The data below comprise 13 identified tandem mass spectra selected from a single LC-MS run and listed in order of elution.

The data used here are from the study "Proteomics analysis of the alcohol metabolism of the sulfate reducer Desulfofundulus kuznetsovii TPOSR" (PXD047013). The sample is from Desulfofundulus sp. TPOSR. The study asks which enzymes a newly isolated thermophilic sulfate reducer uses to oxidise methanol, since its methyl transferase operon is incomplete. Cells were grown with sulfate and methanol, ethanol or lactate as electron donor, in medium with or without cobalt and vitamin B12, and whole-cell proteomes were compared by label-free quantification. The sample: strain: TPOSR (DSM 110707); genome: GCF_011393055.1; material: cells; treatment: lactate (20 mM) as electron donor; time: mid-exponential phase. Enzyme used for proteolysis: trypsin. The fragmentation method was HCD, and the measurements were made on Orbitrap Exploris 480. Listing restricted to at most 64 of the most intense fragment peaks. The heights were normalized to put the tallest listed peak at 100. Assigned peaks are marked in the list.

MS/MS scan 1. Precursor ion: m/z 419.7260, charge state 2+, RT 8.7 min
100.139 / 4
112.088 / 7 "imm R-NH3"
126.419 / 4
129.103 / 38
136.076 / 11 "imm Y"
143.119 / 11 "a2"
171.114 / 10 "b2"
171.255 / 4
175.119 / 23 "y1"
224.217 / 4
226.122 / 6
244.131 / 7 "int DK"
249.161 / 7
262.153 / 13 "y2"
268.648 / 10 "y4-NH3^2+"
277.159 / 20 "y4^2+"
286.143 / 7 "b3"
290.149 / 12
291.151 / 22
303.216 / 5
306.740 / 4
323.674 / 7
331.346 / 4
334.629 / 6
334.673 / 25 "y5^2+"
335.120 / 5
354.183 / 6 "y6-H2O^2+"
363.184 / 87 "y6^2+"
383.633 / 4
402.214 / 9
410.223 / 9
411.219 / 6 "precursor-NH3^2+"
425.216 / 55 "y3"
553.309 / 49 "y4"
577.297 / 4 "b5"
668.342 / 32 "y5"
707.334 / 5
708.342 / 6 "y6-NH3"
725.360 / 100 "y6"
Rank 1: LGDKYSR (prob. 99%)

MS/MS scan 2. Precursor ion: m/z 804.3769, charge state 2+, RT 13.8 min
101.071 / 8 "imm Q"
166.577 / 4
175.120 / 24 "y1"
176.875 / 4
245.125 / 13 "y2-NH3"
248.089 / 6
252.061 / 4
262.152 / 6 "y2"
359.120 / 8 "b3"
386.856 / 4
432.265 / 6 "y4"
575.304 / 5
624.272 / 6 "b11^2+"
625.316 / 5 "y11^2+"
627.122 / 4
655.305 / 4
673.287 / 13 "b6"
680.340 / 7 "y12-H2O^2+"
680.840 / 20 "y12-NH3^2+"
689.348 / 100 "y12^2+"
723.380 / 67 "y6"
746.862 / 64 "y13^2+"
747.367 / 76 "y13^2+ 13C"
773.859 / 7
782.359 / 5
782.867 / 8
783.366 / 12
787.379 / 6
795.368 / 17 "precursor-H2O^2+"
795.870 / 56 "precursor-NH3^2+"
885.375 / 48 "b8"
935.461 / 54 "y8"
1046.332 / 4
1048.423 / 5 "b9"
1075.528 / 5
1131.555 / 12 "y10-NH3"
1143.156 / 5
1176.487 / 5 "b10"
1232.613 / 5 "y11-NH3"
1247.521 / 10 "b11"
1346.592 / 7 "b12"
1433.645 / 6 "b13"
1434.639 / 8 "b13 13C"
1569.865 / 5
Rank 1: DDQTGRPDYQAVSR (prob. 99%)

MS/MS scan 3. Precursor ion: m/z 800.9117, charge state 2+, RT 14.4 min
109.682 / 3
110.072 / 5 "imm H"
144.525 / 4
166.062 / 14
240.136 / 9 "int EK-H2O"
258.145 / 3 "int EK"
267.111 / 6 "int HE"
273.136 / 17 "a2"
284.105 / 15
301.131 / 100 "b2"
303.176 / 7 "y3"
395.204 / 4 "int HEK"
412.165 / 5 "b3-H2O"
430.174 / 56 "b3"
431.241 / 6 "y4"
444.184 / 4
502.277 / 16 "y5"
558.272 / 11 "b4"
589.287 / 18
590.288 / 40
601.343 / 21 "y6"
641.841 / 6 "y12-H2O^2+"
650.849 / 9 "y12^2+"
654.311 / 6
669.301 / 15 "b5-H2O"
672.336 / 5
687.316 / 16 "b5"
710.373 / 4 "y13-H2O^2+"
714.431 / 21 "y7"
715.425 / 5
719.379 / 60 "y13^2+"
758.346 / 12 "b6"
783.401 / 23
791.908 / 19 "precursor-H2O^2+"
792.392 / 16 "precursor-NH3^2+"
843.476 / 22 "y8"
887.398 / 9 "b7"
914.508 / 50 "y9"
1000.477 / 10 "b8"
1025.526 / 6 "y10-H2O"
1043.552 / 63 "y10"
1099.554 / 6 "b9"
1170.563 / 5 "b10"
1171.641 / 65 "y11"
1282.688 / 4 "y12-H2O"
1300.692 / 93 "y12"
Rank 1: YHEKEAEIVAQAGR (prob. 99%)

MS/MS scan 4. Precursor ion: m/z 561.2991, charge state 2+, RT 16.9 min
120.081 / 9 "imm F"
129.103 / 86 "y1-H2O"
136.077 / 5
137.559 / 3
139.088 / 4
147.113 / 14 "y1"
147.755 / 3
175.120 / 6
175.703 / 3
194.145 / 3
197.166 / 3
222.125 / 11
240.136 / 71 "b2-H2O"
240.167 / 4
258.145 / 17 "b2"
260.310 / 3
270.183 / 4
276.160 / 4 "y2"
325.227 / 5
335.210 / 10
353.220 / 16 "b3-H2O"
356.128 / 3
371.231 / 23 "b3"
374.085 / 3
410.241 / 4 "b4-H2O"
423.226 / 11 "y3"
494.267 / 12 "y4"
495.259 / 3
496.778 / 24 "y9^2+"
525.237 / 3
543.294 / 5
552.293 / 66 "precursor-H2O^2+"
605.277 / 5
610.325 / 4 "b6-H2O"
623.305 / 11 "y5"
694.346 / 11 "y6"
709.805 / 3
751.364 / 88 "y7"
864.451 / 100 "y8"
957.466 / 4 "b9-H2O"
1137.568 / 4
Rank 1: EKLGAEAFEK (prob. 99%)

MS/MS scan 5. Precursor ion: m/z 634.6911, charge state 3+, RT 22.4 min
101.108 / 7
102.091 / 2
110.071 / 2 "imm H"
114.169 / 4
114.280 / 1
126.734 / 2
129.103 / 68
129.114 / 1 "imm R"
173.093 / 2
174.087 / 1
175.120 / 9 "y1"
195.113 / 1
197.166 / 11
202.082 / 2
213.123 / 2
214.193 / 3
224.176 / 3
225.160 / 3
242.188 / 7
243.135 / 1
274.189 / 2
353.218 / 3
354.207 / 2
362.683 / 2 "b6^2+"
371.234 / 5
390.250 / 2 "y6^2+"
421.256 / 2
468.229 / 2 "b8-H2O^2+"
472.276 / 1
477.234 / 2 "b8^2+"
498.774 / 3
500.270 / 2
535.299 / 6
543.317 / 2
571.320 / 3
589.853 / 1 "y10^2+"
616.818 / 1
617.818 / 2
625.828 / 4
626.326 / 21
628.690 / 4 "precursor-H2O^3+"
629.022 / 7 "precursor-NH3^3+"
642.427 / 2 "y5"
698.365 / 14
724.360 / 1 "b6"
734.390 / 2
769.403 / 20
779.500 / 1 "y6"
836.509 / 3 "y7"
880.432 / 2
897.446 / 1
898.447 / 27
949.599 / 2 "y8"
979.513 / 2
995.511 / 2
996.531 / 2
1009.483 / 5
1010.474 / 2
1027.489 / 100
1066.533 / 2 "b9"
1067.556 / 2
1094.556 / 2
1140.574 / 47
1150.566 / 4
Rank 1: GREIMHTQLGHQLLLR (prob. 90%)
Looks chimeric with: KIEEAYNFVR, 2+, precursor 634.84. Ions: b2 242.188, y2 274.189, y3 421.256, b4 500.270, y4 535.299, y5 698.365, y6 769.403, y7 898.447, y8 1027.489, b9 1094.556, y9 1140.574

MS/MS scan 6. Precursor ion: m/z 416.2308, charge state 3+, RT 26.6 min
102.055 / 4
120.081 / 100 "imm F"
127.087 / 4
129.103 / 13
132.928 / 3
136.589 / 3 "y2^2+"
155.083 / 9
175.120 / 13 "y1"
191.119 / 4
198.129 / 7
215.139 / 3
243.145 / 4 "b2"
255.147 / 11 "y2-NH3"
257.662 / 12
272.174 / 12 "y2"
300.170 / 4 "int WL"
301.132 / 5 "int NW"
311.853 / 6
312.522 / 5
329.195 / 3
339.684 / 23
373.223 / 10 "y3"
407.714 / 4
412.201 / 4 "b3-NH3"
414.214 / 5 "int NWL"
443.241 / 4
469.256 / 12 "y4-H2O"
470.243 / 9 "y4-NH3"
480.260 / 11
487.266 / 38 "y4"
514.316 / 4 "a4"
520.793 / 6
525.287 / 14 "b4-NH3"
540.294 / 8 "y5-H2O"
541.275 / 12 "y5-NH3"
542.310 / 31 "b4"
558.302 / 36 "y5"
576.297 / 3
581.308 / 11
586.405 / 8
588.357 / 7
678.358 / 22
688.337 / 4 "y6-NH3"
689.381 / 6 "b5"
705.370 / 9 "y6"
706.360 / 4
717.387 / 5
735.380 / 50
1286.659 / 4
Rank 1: KNWLFANTPR (prob. 99%)

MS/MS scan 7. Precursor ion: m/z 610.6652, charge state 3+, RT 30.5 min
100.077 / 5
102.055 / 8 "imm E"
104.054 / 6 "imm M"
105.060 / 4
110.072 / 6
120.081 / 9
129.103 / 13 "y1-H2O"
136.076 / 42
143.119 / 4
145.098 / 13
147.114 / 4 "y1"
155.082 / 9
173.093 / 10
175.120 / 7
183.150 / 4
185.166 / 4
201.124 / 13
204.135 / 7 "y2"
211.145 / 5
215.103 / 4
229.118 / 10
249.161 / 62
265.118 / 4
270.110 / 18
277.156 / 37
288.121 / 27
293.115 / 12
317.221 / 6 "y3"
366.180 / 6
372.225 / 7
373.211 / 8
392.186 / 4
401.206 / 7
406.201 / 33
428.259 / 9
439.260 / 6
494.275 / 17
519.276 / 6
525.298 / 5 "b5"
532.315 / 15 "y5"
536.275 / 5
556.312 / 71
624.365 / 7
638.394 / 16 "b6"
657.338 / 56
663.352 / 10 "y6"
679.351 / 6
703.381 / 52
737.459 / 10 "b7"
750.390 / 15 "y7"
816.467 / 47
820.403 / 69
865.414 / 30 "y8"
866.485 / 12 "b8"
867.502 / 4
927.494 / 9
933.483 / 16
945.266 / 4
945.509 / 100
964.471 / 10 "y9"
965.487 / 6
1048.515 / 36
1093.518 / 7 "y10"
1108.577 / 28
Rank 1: AKDIPLVEVDSMSQLGK (prob. 90%)
Looks chimeric with: ATDLYYTFAR, 2+, precursor 610.80. Ions: b2 173.093, y1 175.120, b3 288.121, b4 401.206, y4 494.275, y5 657.338, y6 820.403, y7 933.483, y8 1048.515

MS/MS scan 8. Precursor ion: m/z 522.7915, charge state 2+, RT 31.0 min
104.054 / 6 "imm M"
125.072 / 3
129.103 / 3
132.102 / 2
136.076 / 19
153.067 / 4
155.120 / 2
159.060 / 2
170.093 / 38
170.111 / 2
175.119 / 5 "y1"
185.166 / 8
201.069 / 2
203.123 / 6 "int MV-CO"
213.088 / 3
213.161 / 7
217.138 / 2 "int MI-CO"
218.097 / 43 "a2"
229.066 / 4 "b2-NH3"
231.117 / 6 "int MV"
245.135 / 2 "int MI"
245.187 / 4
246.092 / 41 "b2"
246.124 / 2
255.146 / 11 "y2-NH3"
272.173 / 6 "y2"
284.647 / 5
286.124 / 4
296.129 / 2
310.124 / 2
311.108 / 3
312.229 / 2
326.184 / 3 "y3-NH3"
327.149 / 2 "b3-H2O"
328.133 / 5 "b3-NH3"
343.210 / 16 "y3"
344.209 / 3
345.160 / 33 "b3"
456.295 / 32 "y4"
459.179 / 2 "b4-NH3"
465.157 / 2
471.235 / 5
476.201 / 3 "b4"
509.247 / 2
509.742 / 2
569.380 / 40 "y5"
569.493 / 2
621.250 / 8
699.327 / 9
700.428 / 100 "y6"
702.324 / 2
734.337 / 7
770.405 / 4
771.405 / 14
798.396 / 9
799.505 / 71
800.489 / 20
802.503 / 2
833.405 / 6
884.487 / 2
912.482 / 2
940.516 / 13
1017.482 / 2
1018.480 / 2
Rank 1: NMVMILAPR (prob. 99%)

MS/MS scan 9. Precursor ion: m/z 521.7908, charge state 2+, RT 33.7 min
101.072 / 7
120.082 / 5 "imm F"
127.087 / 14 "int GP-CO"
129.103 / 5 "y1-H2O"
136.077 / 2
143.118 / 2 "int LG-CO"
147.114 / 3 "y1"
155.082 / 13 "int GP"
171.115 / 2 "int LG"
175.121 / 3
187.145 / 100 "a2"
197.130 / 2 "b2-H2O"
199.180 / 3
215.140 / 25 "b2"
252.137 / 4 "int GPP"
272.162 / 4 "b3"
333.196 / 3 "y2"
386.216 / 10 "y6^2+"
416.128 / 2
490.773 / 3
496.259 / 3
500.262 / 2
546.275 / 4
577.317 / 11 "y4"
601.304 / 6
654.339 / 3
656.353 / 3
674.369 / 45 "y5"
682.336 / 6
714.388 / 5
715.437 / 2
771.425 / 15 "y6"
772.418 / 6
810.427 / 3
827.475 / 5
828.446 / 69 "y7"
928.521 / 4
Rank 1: TLGPPPFWK (prob. 99%)

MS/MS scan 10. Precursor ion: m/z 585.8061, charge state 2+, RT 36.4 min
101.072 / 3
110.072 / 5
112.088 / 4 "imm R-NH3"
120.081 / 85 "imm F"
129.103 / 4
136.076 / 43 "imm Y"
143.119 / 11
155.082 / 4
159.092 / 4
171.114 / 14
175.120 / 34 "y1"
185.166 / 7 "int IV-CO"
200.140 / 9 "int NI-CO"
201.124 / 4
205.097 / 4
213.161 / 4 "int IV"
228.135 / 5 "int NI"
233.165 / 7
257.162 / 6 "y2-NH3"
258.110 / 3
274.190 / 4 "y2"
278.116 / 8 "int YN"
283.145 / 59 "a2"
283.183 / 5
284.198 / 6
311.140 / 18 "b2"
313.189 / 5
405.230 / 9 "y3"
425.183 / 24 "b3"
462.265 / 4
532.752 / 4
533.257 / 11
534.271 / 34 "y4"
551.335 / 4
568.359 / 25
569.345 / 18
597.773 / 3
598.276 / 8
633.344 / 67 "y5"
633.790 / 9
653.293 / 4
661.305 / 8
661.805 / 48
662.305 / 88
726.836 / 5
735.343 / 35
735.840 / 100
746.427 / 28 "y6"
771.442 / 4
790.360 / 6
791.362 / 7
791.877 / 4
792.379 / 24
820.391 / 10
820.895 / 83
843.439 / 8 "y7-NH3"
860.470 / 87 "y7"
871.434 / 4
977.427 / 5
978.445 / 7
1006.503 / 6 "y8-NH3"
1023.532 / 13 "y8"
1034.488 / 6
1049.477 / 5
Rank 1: FYNIVEMVR (prob. 99%)

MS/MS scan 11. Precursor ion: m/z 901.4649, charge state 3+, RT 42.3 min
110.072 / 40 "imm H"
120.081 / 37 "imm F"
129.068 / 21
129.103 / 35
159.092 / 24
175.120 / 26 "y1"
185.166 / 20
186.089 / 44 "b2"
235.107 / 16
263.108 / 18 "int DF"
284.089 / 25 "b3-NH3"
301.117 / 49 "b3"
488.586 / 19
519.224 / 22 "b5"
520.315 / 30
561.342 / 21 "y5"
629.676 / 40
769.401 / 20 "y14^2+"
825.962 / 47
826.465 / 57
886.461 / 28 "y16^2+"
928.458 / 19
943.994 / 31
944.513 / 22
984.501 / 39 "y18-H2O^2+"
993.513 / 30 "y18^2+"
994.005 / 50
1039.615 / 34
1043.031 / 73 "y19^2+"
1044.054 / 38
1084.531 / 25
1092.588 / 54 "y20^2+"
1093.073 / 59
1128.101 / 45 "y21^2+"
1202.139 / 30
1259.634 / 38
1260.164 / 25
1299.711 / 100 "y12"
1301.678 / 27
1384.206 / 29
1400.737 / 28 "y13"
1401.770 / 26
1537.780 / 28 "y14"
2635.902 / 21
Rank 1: GQDFAVVVDYAHTPDGLENILTTAR (prob. 90%)

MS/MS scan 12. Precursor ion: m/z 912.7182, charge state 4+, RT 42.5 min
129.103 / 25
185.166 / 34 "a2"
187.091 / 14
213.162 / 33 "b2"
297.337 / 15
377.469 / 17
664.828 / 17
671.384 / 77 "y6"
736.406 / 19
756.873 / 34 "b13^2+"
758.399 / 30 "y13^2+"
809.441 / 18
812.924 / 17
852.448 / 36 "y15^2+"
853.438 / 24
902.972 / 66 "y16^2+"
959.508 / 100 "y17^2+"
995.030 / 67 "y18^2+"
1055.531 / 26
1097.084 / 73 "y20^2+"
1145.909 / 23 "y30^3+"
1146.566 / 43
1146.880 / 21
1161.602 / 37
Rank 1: IVNETQFHNPFQGFALTSTPSEIRFDPLTGQR (prob. 90%)

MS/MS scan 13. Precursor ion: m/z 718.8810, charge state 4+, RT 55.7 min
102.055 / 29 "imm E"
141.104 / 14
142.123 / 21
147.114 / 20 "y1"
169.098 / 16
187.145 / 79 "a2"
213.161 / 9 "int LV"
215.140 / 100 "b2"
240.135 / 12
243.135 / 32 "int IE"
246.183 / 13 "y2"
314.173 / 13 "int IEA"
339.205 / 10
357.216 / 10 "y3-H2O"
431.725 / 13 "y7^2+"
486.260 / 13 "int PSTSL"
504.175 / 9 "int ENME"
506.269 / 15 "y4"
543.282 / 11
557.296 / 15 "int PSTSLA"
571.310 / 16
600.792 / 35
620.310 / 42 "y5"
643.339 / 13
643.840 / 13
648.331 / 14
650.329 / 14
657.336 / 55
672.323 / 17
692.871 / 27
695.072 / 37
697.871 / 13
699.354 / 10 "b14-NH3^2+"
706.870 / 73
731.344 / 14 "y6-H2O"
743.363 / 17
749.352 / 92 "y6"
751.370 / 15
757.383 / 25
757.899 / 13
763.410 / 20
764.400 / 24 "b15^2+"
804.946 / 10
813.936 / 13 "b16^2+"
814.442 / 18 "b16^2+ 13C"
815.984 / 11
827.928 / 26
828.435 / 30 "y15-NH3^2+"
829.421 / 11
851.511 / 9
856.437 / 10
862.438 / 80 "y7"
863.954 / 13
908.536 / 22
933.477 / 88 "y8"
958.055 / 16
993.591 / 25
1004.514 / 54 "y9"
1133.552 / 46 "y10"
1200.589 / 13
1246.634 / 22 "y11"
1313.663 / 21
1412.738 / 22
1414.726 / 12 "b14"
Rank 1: ITPSTSLADAKDVDLVIEAAIENMEVK (prob. 99%)